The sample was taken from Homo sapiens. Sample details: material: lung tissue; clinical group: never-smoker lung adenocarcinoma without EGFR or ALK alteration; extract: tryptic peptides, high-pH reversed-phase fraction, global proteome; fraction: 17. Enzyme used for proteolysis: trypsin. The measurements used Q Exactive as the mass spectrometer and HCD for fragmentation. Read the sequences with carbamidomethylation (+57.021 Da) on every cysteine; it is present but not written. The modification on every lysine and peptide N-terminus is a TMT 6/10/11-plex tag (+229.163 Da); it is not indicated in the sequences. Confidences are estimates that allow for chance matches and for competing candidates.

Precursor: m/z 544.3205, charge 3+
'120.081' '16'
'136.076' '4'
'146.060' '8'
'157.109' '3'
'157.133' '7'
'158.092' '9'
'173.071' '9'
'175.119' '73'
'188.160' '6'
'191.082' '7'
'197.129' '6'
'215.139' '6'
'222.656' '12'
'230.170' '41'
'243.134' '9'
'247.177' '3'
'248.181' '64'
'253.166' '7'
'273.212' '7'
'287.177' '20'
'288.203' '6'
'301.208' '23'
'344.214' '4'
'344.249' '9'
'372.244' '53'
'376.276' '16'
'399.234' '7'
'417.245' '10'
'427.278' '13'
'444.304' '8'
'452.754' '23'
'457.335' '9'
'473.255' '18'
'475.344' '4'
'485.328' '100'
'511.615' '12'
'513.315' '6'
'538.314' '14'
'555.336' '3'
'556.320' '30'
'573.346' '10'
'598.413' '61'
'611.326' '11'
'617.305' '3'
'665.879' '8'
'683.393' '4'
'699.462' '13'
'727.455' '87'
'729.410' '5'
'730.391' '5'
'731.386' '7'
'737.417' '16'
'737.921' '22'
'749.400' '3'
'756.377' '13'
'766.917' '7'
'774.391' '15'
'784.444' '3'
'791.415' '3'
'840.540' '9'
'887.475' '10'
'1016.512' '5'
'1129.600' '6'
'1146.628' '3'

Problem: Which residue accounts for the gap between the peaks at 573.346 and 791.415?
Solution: gap=218.069; residue=tryptophan (W) with dioxidation; residue mass=218.069

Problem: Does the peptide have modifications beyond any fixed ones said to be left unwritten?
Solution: Yes, the peptide has dioxidation on W7.

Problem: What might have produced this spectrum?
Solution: AALLELW(+31.99)ELRR
Assignment confidence: 0.90

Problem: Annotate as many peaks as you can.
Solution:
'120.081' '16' unknown
'136.076' '4' unknown
'146.060' '8' unknown
'157.109' '3' y1-H2O
'157.133' '7' unknown
'158.092' '9' y1-NH3
'173.071' '9' unknown
'175.119' '73' y1
'188.160' '6' unknown
'191.082' '7' unknown
'197.129' '6' unknown
'215.139' '6' int. LE-CO
'222.656' '12' y3(2+)
'230.170' '41' tag ion
'243.134' '9' int. LE
'247.177' '3' unknown
'248.181' '64' unknown
'253.166' '7' unknown
'273.212' '7' a1
'287.177' '20' y4(2+)
'288.203' '6' unknown
'301.208' '23' b1
'344.214' '4' unknown
'344.249' '9' a2
'372.244' '53' b2
'376.276' '16' unknown
'399.234' '7' int. ELR
'417.245' '10' unknown
'427.278' '13' y3-NH3
'444.304' '8' y3
'452.754' '23' y6(2+)
'457.335' '9' a3
'473.255' '18' unknown
'475.344' '4' unknown
'485.328' '100' b3
'511.615' '12' unknown
'513.315' '6' unknown
'538.314' '14' prec-H2O(3+)
'555.336' '3' y4-H2O
'556.320' '30' y4-NH3
'573.346' '10' y4
'598.413' '61' b4
'611.326' '11' unknown
'617.305' '3' int. W(+31.99)ELR
'665.879' '8' y10(2+)
'683.393' '4' unknown
'699.462' '13' a5
'727.455' '87' b5
'729.410' '5' unknown
'730.391' '5' unknown
'731.386' '7' unknown
'737.417' '16' unknown
'737.921' '22' unknown
'749.400' '3' unknown
'756.377' '13' unknown
'766.917' '7' unknown
'774.391' '15' y5-NH3
'784.444' '3' unknown
'791.415' '3' y5
'840.540' '9' b6
'887.475' '10' y6-NH3
'1016.512' '5' y7-NH3
'1129.600' '6' y8-NH3
'1146.628' '3' y8

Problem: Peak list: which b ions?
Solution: b1, b2, b3, b4, b5 and b6.

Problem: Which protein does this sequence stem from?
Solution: Spectrin alpha chain, non-erythrocytic 1 (SPTAN1, Q13813), residues 450 to 460.